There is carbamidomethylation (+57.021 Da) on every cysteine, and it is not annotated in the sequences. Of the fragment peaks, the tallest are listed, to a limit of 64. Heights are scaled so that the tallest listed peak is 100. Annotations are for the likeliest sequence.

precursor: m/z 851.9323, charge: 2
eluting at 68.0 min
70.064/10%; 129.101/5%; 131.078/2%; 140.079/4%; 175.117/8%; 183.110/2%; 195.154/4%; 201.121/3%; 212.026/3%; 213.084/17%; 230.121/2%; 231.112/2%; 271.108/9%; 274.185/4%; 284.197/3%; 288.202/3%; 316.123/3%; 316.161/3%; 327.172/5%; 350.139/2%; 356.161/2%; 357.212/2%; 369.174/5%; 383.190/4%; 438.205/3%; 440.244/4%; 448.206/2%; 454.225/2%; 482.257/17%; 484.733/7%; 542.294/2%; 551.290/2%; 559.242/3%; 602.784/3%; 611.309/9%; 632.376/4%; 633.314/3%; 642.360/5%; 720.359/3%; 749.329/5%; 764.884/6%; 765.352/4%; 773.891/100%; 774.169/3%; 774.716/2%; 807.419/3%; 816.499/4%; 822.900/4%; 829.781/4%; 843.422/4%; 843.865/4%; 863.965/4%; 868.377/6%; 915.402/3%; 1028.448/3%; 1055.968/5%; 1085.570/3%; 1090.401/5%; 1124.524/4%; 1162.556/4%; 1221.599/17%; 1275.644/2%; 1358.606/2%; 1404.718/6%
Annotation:
m/z 175.117: y1 +R
m/z 274.185: y2 +V
m/z 632.376: y6
m/z 1221.599: y11
m/z 611.309: y11++
m/z 773.891: y14++ +PDL
m/z 369.174: b4
m/z 482.257: b5 +L
m/z 602.784: y11-NH3++
m/z 764.884: y14-H2O++
m/z 129.101: a2
m/z 843.422: precursor-NH3++
m/z 183.110: internal SL-H2O
m/z 201.121: internal SL
m/z 213.084: internal PD
m/z 284.197: internal LAV
m/z 454.225: internal DLPQ
m/z 70.064: Imm-P
Best match: GVPDLPQCGFSSLAVR [90%]
PTMs: only the fixed ones
Elemental formula: C74H119N21O23S
Calculated mass: 1701.8508 Da
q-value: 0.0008
Observed mass: 1701.850 Da
Order not shown by the fragments: G1-V2, P3-D4, P6-F10, S11-A14

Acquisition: The analysed material came from Morus alba. Recorded for this sample: material: suspension culture cells; extract: total protein, phenol extraction, tryptic digest. The peptides come from proteins digested with trypsin. Instrument used: 6550 iFunnel Q-TOF LC/MS. Fragmentation used: CID.